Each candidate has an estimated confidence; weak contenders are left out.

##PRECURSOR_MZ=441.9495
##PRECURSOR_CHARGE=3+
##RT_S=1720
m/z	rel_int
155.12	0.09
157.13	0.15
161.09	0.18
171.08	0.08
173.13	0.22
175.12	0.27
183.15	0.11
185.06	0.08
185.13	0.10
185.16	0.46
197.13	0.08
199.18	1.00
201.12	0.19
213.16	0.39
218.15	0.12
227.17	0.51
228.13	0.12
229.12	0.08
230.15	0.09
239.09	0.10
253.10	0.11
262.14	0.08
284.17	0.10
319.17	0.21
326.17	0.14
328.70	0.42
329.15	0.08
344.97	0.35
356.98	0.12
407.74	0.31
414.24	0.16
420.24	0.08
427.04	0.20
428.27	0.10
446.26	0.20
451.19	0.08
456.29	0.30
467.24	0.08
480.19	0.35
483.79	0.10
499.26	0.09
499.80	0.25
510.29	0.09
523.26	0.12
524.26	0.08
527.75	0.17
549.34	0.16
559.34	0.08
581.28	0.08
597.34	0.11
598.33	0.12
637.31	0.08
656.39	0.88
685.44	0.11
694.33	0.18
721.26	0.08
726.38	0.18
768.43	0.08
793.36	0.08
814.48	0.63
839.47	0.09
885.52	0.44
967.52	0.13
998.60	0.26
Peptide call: ILVLAPTRELAK
Probability: 90%
Monoisotopic mass: 1322.8286 Da; Precursor mass error: -1.4 ppm; Cleavages seen: 5 of 11; Observed mass: 1322.827 Da; Residues whose order the peaks leave open: P6-L10, A11-K12
Ions assigned: {"y2+": 218.15, "y7+": 814.48, "y7++": 407.74, "y8+": 885.52, "y9+": 998.60, "y9++": 499.80, "y10++": 549.34, "b2+": 227.17, "y2-NH3+": 201.12, "a2+": 199.18, "int(PTREL)": 597.34}
Looks chimeric with: HGGGGGGFGGGGFGSR, charge 3, m/z 440.87; its peaks: y1+ 175.12, y3+ 319.17, b7+ 480.19, y5+ 523.26, y7+ 637.31, y8+ 694.33

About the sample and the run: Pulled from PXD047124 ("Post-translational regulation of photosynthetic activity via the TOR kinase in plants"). Organism: Nicotiana benthamiana. Experimental condition: material: leaf. Cleavage enzyme: trypsin. Spectra were acquired by HCD fragmentation; the instrument was Q Exactive.